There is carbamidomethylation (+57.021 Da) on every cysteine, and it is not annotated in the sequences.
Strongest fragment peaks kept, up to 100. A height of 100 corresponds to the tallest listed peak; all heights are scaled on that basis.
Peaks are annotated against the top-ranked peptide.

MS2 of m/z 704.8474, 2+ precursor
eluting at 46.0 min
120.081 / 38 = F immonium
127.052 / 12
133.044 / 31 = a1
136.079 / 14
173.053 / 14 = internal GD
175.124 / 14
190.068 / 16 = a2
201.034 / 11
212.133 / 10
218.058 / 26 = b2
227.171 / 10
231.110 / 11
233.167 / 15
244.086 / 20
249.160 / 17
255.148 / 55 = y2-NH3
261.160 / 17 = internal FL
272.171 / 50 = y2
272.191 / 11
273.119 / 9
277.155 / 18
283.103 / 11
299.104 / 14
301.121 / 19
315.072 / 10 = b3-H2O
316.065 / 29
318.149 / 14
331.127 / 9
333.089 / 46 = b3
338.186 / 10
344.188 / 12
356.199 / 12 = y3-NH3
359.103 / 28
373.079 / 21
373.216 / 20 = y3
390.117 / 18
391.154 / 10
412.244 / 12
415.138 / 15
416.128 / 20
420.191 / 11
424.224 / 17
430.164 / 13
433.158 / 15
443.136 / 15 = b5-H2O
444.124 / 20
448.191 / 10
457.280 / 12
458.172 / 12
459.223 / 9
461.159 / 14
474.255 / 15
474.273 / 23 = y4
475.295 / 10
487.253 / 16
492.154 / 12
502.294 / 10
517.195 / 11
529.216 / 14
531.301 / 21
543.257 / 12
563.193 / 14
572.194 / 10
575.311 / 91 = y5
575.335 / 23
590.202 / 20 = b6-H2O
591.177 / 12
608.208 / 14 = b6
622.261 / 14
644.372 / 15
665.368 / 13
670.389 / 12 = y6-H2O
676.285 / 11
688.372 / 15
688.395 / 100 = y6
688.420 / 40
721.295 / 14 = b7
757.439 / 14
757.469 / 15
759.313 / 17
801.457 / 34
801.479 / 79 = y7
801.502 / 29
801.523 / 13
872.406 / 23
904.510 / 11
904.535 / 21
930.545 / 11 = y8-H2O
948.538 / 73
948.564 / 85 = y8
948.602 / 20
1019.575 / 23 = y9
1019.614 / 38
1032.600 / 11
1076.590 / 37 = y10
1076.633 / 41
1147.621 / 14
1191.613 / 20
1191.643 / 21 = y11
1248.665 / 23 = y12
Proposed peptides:
1. CGDGAFLLTTTPR: highly likely
PTMs: only the fixed ones
Molecular formula: C60H97N17O20S
Monoisotopic mass: 1407.6816 Da
Error: -1.0 ppm
Matched intensity: 42%
Backbone bonds with an ion: 11 of 12
Measured neutral mass: 1407.680 Da

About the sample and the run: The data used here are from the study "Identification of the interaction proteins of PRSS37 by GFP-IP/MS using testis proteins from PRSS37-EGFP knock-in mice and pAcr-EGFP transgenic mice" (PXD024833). Organism: Mus musculus. The study seeks interaction partners of the testis serine protease PRSS37. GFP immunoprecipitations from testis lysates of PRSS37-EGFP knock-in heterozygous mice (three) were compared with those from pAcr-EGFP transgenic mice (three), which served as negative controls for nonspecific binding to anti-GFP beads. Recorded for this sample: material: testis; genotype: PRSS37-EGFP knock-in heterozygous; extract: anti-GFP immunoprecipitation. Proteolytic enzyme: trypsin. Instrument: TripleTOF 5600.